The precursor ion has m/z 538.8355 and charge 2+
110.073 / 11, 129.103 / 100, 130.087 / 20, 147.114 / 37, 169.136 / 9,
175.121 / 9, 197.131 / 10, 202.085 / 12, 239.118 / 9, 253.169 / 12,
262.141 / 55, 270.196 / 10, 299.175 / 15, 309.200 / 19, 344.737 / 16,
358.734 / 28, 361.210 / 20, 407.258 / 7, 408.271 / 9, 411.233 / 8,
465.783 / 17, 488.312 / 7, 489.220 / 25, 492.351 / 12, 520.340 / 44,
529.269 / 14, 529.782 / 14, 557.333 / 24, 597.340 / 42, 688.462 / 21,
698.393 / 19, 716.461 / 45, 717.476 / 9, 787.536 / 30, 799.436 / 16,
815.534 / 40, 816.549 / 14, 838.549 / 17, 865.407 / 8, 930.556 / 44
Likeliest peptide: IRHLPVVDK (confidence 0.99)
Mass error: +5.8 ppm
Explained intensity: 70%
Backbone bonds with an ion: 7 of 8
Protein match: Acetoin utilization protein AcuB (SAMN02745219_02864, A0A1M6KF41)
Fragment assignments: 110.073 = imm. H | 129.103 = y1-18 | 130.087 = y1-17 | 147.114 = y1 | 169.136 = int. PV-28 | 197.131 = int. PV | 253.169 = b2-17 | 262.141 = y2 | 270.196 = b2 | 309.200 = b5^2+ | 358.734 = b6^2+ | 361.210 = y3 | 407.258 = b3 | 408.271 = b7^2+ | 465.783 = b8^2+ | 520.340 = b4 | 557.333 = y5 | 688.462 = a6 | 716.461 = b6 | 787.536 = a7 | 815.534 = b7 | 930.556 = b8

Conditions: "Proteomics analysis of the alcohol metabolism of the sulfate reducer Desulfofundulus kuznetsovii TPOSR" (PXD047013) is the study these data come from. Sample from Desulfofundulus sp. TPOSR. Digestion of the proteins employed trypsin. The instrument in this experiment was Orbitrap Exploris 480; ions were fragmented by HCD.